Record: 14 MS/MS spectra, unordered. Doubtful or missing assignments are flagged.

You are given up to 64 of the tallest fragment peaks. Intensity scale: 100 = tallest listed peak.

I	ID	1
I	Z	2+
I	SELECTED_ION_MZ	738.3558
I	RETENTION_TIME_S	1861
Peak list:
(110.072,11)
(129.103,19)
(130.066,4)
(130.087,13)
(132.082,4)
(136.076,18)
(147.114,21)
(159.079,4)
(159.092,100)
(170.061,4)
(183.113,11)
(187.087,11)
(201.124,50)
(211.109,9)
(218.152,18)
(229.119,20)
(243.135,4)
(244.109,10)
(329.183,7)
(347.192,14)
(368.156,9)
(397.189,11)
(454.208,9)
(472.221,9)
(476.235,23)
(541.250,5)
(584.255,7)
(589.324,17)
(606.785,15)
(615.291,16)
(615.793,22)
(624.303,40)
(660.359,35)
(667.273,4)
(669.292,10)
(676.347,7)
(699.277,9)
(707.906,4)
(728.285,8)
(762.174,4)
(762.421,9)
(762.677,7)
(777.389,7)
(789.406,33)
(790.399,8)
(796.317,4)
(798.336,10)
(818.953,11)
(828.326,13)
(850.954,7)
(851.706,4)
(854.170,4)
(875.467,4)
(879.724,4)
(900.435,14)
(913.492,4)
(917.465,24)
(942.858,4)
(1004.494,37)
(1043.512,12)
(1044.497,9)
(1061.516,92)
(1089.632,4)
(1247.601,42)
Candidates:
1. EVWGSQEALEEAK, secure
Elemental formula: C64H98N16O24
Error: +2.1 ppm
Identified fragments: immonium W = 159.092, y10 = 1061.516, a2 = 201.124, y11 = 1247.601, y11++ = 624.303, y9 = 1004.494, y6 = 660.359, y7 = 789.406, y8 = 917.465, y4 = 476.235, y11-NH3++ = 615.793, y1 = 147.114, b2 = 229.119, y1-H2O = 129.103, y2 = 218.152, y5 = 589.324, y11-H2O++ = 615.291, y3 = 347.192, y8-NH3 = 900.435, y1-NH3 = 130.087, y10-H2O = 1043.512, b3-H2O = 397.189, b7-H2O = 798.336, int. WG = 244.109, b6-H2O = 669.292, b2-H2O = 211.109, b4-H2O = 454.208, b4 = 472.221, y10-NH3 = 1044.497, y3-H2O = 329.183, b5-H2O = 541.250, int. LE = 243.135

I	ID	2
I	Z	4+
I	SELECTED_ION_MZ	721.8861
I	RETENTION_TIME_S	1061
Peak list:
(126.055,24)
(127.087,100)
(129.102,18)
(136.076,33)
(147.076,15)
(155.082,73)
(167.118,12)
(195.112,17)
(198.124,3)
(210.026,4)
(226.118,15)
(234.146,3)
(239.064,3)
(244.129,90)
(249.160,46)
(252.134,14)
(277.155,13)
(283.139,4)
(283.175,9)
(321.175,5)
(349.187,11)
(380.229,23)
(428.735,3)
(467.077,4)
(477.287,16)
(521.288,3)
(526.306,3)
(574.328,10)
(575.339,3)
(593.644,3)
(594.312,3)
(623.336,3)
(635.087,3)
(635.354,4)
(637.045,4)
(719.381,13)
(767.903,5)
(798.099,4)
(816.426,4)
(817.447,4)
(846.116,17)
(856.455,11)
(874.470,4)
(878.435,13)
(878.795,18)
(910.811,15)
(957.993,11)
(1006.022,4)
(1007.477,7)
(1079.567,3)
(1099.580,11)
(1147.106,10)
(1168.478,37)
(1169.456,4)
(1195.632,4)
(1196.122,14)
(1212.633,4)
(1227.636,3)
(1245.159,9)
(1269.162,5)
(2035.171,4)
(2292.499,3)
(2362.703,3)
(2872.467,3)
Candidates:
1. GPPPPGQPKNGGQPPPGQPKGPPPPPGQPK, uncertain
Identified fragments: a2 = 127.087, b2 = 155.082, int. PKGP = 380.229, y1-H2O = 129.102, y26+++ = 846.116, y28+++ = 910.811, b3 = 252.134, b9 = 856.455, b4 = 349.187, int. PKG = 283.175, y8 = 817.447, b13 = 1212.633, int. PGQ = 283.139, y5 = 526.306, b9++ = 428.735

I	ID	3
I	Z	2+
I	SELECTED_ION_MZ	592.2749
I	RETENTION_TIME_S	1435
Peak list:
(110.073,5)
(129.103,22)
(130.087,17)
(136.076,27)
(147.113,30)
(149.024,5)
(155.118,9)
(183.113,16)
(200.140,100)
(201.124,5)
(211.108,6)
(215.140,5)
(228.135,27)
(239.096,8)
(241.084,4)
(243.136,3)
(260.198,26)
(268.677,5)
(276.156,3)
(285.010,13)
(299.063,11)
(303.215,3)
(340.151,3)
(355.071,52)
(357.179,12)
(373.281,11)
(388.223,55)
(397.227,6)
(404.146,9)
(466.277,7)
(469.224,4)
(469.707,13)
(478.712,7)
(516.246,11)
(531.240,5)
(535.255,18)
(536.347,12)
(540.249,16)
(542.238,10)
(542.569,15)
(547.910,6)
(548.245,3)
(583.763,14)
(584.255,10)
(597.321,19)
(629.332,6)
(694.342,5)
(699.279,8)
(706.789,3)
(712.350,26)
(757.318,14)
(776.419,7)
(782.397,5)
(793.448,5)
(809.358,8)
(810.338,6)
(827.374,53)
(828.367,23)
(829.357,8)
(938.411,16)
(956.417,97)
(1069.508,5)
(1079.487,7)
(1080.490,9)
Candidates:
1. NLEDDMYRK, secure
Elemental formula: C49H78N14O18S
Error: +1.1 ppm
Identified fragments: a2 = 200.140, y7 = 956.417, y6 = 827.374, y1 = 147.113, b2 = 228.135, immonium Y = 136.076, y5 = 712.350, y1-H2O = 129.103, y4 = 597.321, y8++ = 535.255, y1-NH3 = 130.087, y7-H2O = 938.411, parent-NH3++ = 583.763, y7-H2O++ = 469.707, b3 = 357.179, y6-H2O = 809.358, y7++ = 478.712, y3 = 466.277, b2-NH3 = 211.108, y8 = 1069.508, y5-H2O = 694.342, int. LE-CO = 215.140, int. LE = 243.136, y2 = 303.215, b3-NH3 = 340.151

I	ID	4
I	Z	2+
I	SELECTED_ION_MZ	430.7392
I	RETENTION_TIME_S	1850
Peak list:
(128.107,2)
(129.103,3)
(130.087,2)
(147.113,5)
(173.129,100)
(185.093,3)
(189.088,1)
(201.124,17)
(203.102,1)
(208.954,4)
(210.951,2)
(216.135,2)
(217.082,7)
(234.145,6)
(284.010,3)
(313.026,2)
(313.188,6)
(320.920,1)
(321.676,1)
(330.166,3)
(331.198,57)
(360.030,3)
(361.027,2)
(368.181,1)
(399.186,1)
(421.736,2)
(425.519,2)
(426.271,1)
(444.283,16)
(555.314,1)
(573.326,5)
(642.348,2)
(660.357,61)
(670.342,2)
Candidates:
1. SLSELPSK, secure
Elemental formula: C37H65N9O14
Error: -1.5 ppm
Identified fragments: a2 = 173.129, y6 = 660.357, y3 = 331.198, b2 = 201.124, y4 = 444.283, int. SE = 217.082, y2 = 234.145, y3-H2O = 313.188, y5 = 573.326, y1 = 147.113, int. LSE = 330.166, int. PS = 185.093, y1-H2O = 129.103, y6-H2O = 642.348, parent-H2O++ = 421.736, y1-NH3 = 130.087, y2-H2O = 216.135, int. SE-CO = 189.088, b4-H2O = 399.186, y5-H2O = 555.314, y4-H2O = 426.271, y6-H2O++ = 321.676

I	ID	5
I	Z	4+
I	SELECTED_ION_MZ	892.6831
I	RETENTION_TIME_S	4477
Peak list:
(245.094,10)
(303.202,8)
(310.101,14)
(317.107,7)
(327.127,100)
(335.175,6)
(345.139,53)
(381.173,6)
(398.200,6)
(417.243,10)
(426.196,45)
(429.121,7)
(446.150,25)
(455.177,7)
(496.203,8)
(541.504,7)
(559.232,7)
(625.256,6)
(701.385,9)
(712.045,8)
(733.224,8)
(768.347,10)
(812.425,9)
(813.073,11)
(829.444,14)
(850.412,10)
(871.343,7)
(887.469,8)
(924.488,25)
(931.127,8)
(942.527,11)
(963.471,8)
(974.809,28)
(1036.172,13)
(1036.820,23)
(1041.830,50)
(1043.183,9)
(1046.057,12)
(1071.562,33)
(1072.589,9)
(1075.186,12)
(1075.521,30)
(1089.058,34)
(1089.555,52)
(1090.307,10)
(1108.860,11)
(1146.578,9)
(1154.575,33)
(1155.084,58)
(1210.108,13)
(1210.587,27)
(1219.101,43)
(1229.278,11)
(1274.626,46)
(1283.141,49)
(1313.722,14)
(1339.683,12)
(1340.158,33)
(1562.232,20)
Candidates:
1. DQTVSDNELQEMSNQGSKYVNKEIQNAVNGVK with an M+1 precursor, probable
Elemental formula: C147H240N44O57S
Identified fragments: b3-H2O = 327.127, y21++ iso1 = 1155.084, b3 = 345.139, y20++ iso1 = 1089.555, y28+++ = 1041.830, y23++ = 1283.141, y23-NH3++ = 1274.626, b4-H2O = 426.196, y22++ = 1219.101, y20++ = 1089.058, y21++ = 1154.575, y10 = 1071.562, y22-NH3++ = 1210.587, y17++ = 924.488, int. SDNE = 446.150, y28++ = 1562.232, y12 = 1313.722, y8 = 829.444, y22-H2O++ = 1210.108, y24++ = 1339.683, y9 = 942.527, y22+++ = 813.073, y4 = 417.243, y8-NH3 = 812.425, y7 = 701.385, y3 = 303.202, y16-NH3++ = 887.469, int. SDN = 317.107, b8-H2O = 871.343

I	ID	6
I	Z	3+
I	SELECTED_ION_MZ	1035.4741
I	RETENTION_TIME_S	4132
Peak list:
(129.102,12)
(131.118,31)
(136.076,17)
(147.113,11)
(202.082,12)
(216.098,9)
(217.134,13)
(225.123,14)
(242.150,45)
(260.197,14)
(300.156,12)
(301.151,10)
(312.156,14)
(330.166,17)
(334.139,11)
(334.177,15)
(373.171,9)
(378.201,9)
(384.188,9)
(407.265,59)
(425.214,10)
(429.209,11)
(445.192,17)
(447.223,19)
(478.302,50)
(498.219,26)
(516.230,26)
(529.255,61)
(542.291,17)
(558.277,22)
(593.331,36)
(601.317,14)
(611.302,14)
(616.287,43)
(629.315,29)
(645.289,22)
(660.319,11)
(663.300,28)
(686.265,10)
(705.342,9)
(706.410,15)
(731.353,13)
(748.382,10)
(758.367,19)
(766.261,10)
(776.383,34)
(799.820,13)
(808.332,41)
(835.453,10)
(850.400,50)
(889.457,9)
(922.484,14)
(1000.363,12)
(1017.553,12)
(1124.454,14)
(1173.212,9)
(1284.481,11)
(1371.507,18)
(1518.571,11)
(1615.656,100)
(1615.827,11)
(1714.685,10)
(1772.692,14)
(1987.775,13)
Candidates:
1. IQSNVEGLYLTDGVPFSC[Carbamidomethyl]C[Carbamidomethyl]NPHSPRPC[Carbamidomethyl], probable
Elemental formula: C132H202N38O43S3
Error: +1.8 ppm
Identified fragments: y13 = 1615.656, y4 = 529.255, y7 = 850.400, b2 = 242.150, y5 = 616.287, y13++ = 808.332, int. LTD = 330.166, immonium Y = 136.076, b5 = 542.291, int. GLY = 334.177, b2-NH3 = 225.123, b3-NH3 = 312.156, y13-NH3++ = 799.820, int. EGL = 300.156, int. QSNV = 429.209, int. PFSC[Carbamidomethyl]C[Carbamidomethyl]N = 766.261, y11++ = 686.265, int. SNV = 301.151, b4-H2O = 425.214, int. YLT = 378.201, int. TDGV = 373.171

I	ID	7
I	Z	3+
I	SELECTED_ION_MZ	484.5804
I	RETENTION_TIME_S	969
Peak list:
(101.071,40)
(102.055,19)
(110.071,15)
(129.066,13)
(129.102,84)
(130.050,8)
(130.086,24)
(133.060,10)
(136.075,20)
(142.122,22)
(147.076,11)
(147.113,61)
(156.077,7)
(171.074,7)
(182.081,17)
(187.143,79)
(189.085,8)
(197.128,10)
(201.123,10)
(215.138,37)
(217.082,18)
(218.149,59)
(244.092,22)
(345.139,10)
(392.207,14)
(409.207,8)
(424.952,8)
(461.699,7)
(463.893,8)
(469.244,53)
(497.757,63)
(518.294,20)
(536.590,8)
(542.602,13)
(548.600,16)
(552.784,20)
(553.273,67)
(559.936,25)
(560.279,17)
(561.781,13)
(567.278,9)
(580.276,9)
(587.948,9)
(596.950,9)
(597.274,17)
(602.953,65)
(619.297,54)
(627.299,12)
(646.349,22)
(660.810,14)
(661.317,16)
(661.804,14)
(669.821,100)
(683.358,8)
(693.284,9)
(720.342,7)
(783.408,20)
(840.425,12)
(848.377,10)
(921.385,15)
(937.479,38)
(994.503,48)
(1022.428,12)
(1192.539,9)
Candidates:
1. ITDQGPGHQSNVAK, secure
Elemental formula: C60H98N20O22
Error: +2.0 ppm
Identified fragments: y13++ = 669.821, y1-H2O = 129.102, a2 = 187.143, y11-NH3++ = 553.273, y10++ = 497.757, y1 = 147.113, y2 = 218.149, y12++ = 619.297, y9++ = 469.244, y10 = 994.503, immonium Q = 101.071, y9 = 937.479, b2 = 215.138, y1-NH3 = 130.086, int. DQ = 244.092, y6 = 646.349, y7 = 783.408, y5 = 518.294, y11-H2O++ = 552.784, int. TD = 217.082, y13-H2O++ iso1 = 661.317, immonium H = 110.071, y13-H2O++ = 660.810, y7++ = 392.207, y11++ = 561.781, y8 = 840.425, y2-NH3 = 201.123, b2-H2O = 197.128, int. TDQ = 345.139, int. TD-CO = 189.085

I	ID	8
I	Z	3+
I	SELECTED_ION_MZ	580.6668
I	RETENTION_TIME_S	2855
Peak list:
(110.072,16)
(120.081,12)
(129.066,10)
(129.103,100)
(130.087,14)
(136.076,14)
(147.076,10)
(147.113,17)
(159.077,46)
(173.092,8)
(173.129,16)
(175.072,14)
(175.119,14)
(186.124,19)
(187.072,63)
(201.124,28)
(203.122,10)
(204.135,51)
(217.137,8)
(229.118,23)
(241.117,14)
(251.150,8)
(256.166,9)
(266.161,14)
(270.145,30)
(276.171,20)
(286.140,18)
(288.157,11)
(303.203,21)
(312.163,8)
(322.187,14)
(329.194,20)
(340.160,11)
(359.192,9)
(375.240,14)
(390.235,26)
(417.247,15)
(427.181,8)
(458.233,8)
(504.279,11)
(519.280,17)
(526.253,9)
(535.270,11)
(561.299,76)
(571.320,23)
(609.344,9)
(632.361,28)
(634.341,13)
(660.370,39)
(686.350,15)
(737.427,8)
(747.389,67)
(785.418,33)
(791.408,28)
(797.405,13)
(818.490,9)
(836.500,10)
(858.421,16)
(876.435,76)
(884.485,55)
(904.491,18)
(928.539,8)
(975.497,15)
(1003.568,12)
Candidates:
1. SSLALHKVIMVGSGGVGK, secure
Elemental formula: C76H134N22O22S
Error: +1.3 ppm
Identified fragments: y1-H2O = 129.103, y7 = 561.299, y2 = 204.135, y8 = 660.370, b3-H2O = 270.145, y9 = 791.408, y3 = 303.203, y2-H2O = 186.124, y10 = 904.491, y1 = 147.113, immonium H = 110.072, y5 = 417.247, int. ALH = 322.187, y1-NH3 = 130.087, b2 = 175.072, y11 = 1003.568, y6 = 504.279, b3 = 288.157, b8 = 836.500, a2 = 147.076, b6 = 609.344, b4 = 359.192, b8-H2O = 818.490, b7 = 737.427

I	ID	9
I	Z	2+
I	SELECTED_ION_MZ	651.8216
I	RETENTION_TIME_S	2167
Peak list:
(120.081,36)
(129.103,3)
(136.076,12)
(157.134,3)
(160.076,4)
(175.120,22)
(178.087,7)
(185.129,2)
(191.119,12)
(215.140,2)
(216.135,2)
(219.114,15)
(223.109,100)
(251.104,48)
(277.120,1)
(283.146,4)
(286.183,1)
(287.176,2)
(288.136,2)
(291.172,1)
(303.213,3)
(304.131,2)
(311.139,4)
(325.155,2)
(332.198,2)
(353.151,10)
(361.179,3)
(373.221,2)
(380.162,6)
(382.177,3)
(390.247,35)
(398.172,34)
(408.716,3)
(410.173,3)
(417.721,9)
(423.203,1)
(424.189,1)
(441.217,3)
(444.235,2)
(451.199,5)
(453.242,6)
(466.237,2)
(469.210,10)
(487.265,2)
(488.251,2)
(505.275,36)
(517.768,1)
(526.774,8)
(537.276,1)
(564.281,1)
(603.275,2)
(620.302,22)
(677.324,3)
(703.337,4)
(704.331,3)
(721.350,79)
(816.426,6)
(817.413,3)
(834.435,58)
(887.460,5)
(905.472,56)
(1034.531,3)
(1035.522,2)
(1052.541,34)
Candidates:
1. SYFALTDDSKR, secure
Elemental formula: C57H87N15O20
Error: +2.7 ppm
Identified fragments: a2 = 223.109, y6 = 721.350, y7 = 834.435, y8 = 905.472, b2 = 251.104, immonium F = 120.081, y4 = 505.275, y3 = 390.247, b3 = 398.172, y9 = 1052.541, y5 = 620.302, y1 = 175.120, int. FA = 219.114, immonium Y = 136.076, int. FA-CO = 191.119, b4 = 469.210, y7++ = 417.721, y9++ = 526.774, b3-H2O = 380.162, y7-H2O = 816.426, y8++ = 453.242, b4-H2O = 451.199, y8-H2O = 887.460, y6-H2O = 703.337, int. YF-CO = 283.146, int. YF = 311.139, y6++ = 361.179, y6-NH3 = 704.331, y9-H2O = 1034.531, int. YFA = 382.177, y7-H2O++ = 408.716, y7-NH3 = 817.413, y2 = 303.213, int. AL-CO = 157.134, a4 = 441.217, y3-NH3 = 373.221, y9-NH3 = 1035.522, y8-H2O++ = 444.235, y4-NH3 = 488.251, y5-NH3 = 603.275, int. SK = 216.135, int. LT = 215.140, y4-H2O = 487.265, int. FAL = 332.198, int. AL = 185.129, y9-H2O++ = 517.768, b5-H2O = 564.281

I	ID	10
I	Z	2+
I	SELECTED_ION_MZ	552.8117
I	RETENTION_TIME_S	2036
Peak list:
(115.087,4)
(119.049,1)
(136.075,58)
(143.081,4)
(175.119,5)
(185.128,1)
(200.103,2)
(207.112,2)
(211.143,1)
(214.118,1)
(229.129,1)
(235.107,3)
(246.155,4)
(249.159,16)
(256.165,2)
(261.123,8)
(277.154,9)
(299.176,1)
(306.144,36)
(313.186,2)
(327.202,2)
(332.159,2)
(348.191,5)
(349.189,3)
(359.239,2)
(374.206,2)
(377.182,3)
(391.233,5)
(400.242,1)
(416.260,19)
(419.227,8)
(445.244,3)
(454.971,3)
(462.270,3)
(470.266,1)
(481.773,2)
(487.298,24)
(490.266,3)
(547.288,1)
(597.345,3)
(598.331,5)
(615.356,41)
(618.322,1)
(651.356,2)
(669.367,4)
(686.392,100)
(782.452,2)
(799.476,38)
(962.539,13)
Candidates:
1. AAYLAQAGLAR, secure
Elemental formula: C49H81N15O14
Error: +0.1 ppm
Identified fragments: y7 = 686.392, immonium Y = 136.075, y6 = 615.356, y8 = 799.476, b3 = 306.144, y5 = 487.298, y4 = 416.260, int. YL-CO = 249.159, y9 = 962.539, int. YL = 277.154, b4 = 419.227, a4 = 391.233, y6-NH3 = 598.331, int. AYL = 348.191, y1 = 175.119, y7-NH3 = 669.367, b2 = 143.081, y2 = 246.155, a2 = 115.087, b5 = 490.266, a5 = 462.270, int. AY = 235.107, y3 = 359.239, y9++ = 481.773, int. AY-CO = 207.112, int. AQ = 200.103, y8-NH3 = 782.452, int. LAQ = 313.186, int. LA = 185.128, y8++ = 400.242, b6 = 618.322, y5-NH3 = 470.266, y2-NH3 = 229.129

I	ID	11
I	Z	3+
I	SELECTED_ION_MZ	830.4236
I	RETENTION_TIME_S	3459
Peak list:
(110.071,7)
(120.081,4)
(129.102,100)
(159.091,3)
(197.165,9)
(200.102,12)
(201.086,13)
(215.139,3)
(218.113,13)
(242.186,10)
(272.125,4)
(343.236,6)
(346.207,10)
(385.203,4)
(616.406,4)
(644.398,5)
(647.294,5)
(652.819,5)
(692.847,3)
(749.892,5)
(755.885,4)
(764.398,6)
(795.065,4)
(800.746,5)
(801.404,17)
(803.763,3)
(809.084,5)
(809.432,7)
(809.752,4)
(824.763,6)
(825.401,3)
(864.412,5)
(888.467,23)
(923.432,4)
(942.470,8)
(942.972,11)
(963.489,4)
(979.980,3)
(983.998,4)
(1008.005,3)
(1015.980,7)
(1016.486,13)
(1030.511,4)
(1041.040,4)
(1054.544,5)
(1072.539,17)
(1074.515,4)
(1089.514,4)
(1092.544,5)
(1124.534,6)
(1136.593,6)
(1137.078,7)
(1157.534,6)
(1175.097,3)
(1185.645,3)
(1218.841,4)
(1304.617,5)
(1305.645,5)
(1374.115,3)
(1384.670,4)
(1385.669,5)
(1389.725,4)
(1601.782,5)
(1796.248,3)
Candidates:
1. KITSTIEDPSIFGHVEEM[Oxidation]LKQA, secure
Elemental formula: C109H177N27O37S
Error: -1.2 ppm
Identified fragments: b8 = 888.467, y14++ = 801.404, b10 = 1072.539, y2-NH3 = 201.086, y2 = 218.113, b18++ iso1 = 1016.486, y2-H2O = 200.102, b17++ iso1 = 942.972, y3 = 346.207, b2 = 242.186, b17++ = 942.470, immonium H = 110.071, b18++ = 1015.980, parent-NH3+++ = 824.763, b3 = 343.236, y20++ = 1124.534, b20++ = 1136.593, y11 = 1304.617, y11++ = 652.819, b6 = 644.398, y7 = 864.412, y14 = 1601.782, b10-H2O = 1054.544, y20-CH4SO++ = 1092.544, y16++ = 923.432, immonium F = 120.081, b13 = 1389.725, y8 = 963.489, a6 = 616.406, y18++ = 1030.511, b11 = 1185.645, int. IT = 215.139, y17++ = 979.980

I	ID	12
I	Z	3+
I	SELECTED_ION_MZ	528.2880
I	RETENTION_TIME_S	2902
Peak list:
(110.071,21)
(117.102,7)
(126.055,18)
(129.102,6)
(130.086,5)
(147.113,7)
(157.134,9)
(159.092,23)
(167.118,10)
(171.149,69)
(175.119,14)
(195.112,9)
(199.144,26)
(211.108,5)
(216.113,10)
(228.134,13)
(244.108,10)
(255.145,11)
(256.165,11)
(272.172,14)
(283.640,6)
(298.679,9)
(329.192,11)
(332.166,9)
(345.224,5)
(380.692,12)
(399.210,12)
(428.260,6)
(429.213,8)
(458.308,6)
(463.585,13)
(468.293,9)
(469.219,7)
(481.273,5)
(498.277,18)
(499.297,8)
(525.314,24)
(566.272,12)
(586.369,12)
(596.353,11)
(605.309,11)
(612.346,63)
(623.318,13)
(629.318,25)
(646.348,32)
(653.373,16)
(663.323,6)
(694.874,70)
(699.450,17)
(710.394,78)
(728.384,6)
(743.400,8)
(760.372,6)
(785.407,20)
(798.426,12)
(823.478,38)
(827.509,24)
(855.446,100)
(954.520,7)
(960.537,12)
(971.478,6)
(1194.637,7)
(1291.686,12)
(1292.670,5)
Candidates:
1. PPPPSFHLGGPAVGPR, secure
Elemental formula: C74H111N21O18
Error: +0.4 ppm
Identified fragments: b8-H2O = 855.446, y8 = 710.394, y14++ = 694.874, y9 = 823.478, y13++ = 646.348, immonium H = 110.071, y7 = 653.373, y2 = 272.172, y1 = 175.119, y14+++ = 463.585, int. LGG = 228.134, b6 = 623.318, y13 = 1291.686, b7++ = 380.692, int. PPSFH = 566.272, y10 = 960.537, y6 = 596.353, y2-NH3 = 255.145, y3 = 329.192, b6-H2O = 605.309, a2 = 167.118, b2 = 195.112, y6++ = 298.679, y15++ = 743.400, int. PPSF = 429.213, y5 = 499.297, int. PSFH = 469.219, y12 = 1194.637, b7 = 760.372, int. PPPSFH = 663.323, y4 = 428.260
Likely also present: LAQENGWGVMVSHR, 3+, precursor 528.60. Ions: y3 = 399.210, y4 = 498.277, y5 = 629.318, y6 = 728.384, y7 = 785.407

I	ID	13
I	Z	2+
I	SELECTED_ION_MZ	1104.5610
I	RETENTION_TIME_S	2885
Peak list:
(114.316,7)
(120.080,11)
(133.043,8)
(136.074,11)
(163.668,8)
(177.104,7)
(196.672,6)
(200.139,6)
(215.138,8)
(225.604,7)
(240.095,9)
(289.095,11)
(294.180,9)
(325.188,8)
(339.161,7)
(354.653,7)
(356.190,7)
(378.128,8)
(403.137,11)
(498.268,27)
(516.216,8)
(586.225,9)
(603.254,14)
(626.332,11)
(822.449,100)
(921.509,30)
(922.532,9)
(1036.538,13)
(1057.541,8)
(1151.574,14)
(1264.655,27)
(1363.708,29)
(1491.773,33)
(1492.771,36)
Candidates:
1. LSC[Carbamidomethyl]QNLGAVLDDVPVQGFFK with an M+1 precursor, probable
Elemental formula: C99H155N25O30S
Identified fragments: y7 = 822.449, y14 iso1 = 1492.771, y14 = 1491.773, y8 = 921.509, y12 = 1363.708, y4 = 498.268, y11 = 1264.655, y10 = 1151.574, b5 = 603.254, y9 = 1036.538, int. C[Carbamidomethyl]Q = 289.095, immonium F = 120.080, y5 = 626.332, int. C[Carbamidomethyl]QN = 403.137, b5-NH3 = 586.225, y2 = 294.180, immonium C(cam) = 133.043, int. PVQ = 325.188, int. QNL = 356.190

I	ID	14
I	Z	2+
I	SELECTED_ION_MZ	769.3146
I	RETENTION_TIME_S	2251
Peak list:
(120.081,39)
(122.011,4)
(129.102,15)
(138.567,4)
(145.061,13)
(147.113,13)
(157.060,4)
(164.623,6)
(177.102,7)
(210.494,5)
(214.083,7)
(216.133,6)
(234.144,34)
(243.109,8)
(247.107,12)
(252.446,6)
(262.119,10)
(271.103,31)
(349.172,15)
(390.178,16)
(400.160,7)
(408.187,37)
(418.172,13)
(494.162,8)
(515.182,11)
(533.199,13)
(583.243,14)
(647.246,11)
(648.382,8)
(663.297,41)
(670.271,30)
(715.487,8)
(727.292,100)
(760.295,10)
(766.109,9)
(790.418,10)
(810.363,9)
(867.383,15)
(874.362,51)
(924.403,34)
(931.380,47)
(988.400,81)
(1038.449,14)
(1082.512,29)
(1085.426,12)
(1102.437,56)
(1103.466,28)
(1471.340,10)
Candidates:
1. SGSGFNGGFGSSM[Oxidation]DSK, secure
Elemental formula: C62H92N18O26S
Error: -0.3 ppm
Identified fragments: y7 = 727.292, y10 = 988.400, y11 = 1102.437, y8 = 874.362, y9 = 931.380, y7-CH4SO = 663.297, immonium F = 120.081, y10-CH4SO = 924.403, y2 = 234.144, b4-H2O = 271.103, y6 = 670.271, y3 = 349.172, y9-CH4SO = 867.383, y1-H2O = 129.102, y11-CH4SO = 1038.449, y5 = 583.243, b2 = 145.061, y1 = 147.113, b5-H2O = 418.172, b6-NH3 = 533.199, y11-NH3 = 1085.426, b8-NH3 = 647.246, int. FN = 262.119, y8-CH4SO = 810.363, b3-H2O = 214.083, y2-H2O = 216.133

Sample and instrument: Sample source (organism): Homo sapiens. Fragmentation by HCD.